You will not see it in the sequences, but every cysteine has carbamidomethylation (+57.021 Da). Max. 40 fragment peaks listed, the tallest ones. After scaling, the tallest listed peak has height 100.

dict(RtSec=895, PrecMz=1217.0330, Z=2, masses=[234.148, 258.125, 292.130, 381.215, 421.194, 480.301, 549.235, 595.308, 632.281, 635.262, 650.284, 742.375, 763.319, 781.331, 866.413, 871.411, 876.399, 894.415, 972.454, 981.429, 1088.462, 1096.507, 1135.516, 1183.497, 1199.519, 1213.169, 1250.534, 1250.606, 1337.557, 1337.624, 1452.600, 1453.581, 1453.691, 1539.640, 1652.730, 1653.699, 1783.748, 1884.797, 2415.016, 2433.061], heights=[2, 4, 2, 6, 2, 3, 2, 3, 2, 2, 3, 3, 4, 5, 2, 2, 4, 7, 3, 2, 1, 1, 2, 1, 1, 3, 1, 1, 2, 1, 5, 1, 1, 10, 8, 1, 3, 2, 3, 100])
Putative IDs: {"AWYQTMISDSDYTEFDVFSK": "very strong, 99%"}
Modifications: none
Molecular formula: C111H153N23O37S
Monoisotopic mass: 2432.0518 Da
Mass error: -0.2 ppm
Matched intensity: 43%
Bond coverage: 16 of 19
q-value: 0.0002
Neutral mass: 2432.051 Da
Residues whose order the peaks leave open: A1-W2, D16-V17, S19-K20
Matched peaks: y13 1539.640; y14 1652.730; b7 894.415; y3 381.215; b6 781.331; y12 1452.600; b2 258.125; b6-H2O 763.319; b7-H2O 876.399; y5 595.308; y6 742.375; y8 972.454; y15 1783.748; b5 650.284; b5-H2O 632.281; y2 234.148; b4 549.235; y16 1884.797; y9 1135.516; b3 421.194; b8 981.429; a7 866.413; y11 1337.557; y7 871.411; y18²⁺ 1088.462; y10 1250.534; b10 1183.497

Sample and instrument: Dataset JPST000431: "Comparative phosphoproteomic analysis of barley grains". The sample: organism: Hordeum vulgare; material: seed embryo; extract: phosphopeptide enrichment (HAMMOC). Proteins were digested with trypsin. Acquired on TripleTOF 5600.